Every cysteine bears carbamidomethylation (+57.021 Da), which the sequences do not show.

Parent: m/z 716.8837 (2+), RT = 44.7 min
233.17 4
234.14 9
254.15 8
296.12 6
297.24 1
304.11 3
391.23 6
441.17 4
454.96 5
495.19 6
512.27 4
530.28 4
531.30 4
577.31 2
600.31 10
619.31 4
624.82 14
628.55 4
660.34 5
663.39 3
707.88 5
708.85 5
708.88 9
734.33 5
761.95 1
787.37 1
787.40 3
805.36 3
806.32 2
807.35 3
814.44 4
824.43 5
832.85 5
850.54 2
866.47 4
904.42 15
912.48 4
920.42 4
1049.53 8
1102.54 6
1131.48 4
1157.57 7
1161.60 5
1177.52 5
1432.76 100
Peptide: LASLKWDHTFSK
Estimated confidence: confident
PTMs: none; Molecular formula: C67H101N17O18; Share of listed intensity explained: 52%; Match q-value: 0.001; Taxon: Flavobacterium johnsoniae; Precursor neutral mass: 1431.753 Da
Assignments: 234.14 -> y2, 254.15 -> b3-H2O, 600.31 -> b10²⁺, 619.31 -> y5, 624.82 -> y10²⁺, 660.34 -> y11²⁺, 707.88 -> p-H2O²⁺, 814.44 -> b7, 920.42 -> y7, 1161.60 -> y9, 1432.76 -> p

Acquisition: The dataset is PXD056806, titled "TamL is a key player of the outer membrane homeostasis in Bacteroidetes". Sample from Flavobacterium johnsoniae. Conditions of this sample: medium: CYE medium. Protein digestion was performed with trypsin. Note that the instrument was timsTOF Pro.